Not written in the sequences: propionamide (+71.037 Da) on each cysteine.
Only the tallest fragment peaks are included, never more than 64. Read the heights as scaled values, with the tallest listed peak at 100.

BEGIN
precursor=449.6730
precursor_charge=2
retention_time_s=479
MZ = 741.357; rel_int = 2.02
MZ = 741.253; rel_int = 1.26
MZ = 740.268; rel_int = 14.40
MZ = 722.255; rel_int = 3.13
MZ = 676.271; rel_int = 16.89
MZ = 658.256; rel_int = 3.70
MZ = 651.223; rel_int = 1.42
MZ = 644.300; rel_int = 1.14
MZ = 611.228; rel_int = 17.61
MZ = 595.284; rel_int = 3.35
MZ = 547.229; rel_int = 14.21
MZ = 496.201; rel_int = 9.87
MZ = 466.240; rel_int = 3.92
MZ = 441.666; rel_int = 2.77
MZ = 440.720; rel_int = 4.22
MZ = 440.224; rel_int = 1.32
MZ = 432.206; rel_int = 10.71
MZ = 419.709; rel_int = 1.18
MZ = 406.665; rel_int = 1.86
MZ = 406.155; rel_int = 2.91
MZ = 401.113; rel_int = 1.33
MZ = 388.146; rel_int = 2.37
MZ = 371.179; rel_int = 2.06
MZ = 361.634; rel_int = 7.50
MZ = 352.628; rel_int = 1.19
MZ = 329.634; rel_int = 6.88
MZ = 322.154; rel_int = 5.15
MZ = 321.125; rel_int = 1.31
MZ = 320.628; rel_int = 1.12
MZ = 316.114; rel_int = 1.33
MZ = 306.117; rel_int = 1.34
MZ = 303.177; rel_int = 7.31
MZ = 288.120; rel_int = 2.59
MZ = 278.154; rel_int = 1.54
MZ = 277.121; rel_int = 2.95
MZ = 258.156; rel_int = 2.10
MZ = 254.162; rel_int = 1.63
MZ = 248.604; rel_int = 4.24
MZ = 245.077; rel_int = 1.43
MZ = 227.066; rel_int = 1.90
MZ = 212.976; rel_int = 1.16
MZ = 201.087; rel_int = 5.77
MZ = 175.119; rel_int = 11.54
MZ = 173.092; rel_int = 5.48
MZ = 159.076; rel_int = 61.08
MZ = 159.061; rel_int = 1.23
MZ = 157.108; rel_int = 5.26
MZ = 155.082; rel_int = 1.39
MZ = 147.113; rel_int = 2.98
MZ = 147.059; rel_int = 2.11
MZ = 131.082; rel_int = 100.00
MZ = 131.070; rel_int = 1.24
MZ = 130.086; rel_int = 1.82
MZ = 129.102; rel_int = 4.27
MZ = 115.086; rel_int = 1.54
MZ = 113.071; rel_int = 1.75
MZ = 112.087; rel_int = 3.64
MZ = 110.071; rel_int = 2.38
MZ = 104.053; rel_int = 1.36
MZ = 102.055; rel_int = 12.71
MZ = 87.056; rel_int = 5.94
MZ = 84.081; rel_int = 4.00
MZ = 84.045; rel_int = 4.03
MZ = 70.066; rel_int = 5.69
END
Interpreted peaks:
175.119 y_1
322.154 y_2
496.201 y_3
611.228 y_4
306.117 y_4(2+)
740.268 y_5
406.155 y_6(2+)
159.076 b_2
288.120 b_3
157.108 y_1-H2O
258.156 y_2-CH4SO
432.206 y_3-CH4SO
547.229 y_4-CH4SO
676.271 y_5-CH4SO
722.255 y_5-H2O
361.634 y_5-H2O(2+)
131.082 a_2
173.092 int AE-CO
201.087 int AE
227.066 int ED-H2O
245.077 int ED
316.114 int AED
84.045 E-H2O immonium
102.055 E immonium
104.053 M immonium
112.087 R-NH3 immonium
Possible peptides: {"SAEDCM(+15.99)R": 0.99}
PTMs: oxidation on M6
Calculated monoisotopic mass: 897.3321 Da
Precursor error: -0.7 ppm
Explained intensity: 76%
Residues whose order the peaks leave open: none
Apparently also in the isolation window: RPPDEQR, charge 2, m/z 449.23; its peaks: b_2 254.162, y_2 303.177, b_4 466.240, b_5 595.284, y_5 644.300, y_6 741.357

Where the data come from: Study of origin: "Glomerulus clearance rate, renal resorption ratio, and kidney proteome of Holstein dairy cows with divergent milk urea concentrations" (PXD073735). The origin of the sample is Bos taurus. Experimental condition: strain: German Holstein; material: kidney cortex and medulla; medium: total mixed ration, 15% crude protein. The sample was digested using trypsin. Recorded on Q Exactive HF.